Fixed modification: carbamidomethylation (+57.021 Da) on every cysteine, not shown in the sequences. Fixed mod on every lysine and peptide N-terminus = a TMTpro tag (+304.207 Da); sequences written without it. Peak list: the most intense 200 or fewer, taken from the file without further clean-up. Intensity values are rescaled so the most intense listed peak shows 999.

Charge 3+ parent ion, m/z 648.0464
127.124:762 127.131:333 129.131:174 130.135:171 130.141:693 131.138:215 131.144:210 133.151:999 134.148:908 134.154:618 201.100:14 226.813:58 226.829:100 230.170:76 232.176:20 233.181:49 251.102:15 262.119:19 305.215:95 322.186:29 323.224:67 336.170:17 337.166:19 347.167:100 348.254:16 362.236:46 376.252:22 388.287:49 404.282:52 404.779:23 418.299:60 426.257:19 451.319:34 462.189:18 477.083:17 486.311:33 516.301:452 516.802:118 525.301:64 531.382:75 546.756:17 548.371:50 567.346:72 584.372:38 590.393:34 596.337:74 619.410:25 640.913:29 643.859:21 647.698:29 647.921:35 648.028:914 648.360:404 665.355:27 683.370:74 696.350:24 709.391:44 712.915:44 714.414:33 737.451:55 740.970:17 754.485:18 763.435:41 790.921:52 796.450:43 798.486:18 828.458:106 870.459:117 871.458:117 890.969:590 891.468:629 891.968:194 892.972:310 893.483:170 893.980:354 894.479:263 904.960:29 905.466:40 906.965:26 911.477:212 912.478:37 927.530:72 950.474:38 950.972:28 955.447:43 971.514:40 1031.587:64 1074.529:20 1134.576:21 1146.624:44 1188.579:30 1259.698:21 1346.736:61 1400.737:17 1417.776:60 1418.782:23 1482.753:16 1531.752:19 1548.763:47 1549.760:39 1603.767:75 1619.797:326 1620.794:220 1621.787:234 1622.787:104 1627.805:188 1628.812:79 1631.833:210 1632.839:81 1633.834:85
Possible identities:
1. AKYPVLLSN[+0.9840]GDR, 0.55
Annotated peaks: {"127.12": "reporter ion", "127.13": "reporter ion", "129.13": "reporter ion", "130.14": "reporter ion", "130.14": "reporter ion", "131.14": "reporter ion", "131.14": "reporter ion", "133.15": "reporter ion", "134.15": "reporter ion", "134.15": "reporter ion", "305.22": "whole tag", "347.17": "y3", "348.25": "a1", "376.25": "b1", "462.19": "y4", "486.31": "b3++", "584.37": "b5++", "640.91": "b6++", "740.97": "b8++", "798.49": "b9++", "971.51": "y9", "1134.58": "y10"}

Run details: Protease for the digest: trypsin. Tandem mass spectra were obtained on Orbitrap Fusion Lumos.